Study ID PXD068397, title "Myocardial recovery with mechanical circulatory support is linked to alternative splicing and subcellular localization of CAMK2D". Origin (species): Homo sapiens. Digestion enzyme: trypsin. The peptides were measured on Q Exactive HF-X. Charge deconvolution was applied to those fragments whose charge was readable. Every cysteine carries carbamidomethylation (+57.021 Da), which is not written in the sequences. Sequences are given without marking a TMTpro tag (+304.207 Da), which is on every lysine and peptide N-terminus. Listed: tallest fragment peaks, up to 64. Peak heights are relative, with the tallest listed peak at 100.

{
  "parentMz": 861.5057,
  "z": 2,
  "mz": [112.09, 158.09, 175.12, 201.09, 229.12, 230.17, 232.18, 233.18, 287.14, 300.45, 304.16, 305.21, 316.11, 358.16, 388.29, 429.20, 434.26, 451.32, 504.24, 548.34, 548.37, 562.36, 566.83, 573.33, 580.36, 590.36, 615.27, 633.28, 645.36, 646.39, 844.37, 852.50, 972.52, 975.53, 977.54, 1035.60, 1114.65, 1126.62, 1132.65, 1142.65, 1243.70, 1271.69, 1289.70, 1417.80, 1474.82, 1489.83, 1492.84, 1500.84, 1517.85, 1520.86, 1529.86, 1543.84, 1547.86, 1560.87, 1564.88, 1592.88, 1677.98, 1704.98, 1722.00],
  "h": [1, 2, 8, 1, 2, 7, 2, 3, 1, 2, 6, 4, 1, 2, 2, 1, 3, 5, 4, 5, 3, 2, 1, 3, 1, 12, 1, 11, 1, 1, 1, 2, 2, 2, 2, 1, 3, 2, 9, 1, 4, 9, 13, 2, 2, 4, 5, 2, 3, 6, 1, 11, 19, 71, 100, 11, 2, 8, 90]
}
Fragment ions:
ion	m/z
precursor	1722.00
b2	590.36
y8	1132.65
b9	1271.69
y1	451.32
whole tag	305.21
a9	1243.70
b2-NH3	573.33
b1	434.26
a8	1114.65
precursor-H2O++	852.50
a2	562.36
y2	580.36
y8++	566.83
y7	1035.60
b8	1142.65
immonium R-NH3	112.09
Ranked matches:
1. ERPPSGTLEK, 90%
Error: -0.0 ppm; Matched intensity: 31%; Bonds covered: 5 of 9; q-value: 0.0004; From protein: Glypican-1 (GPC1, P35052); Neutral mass: 1720.997 Da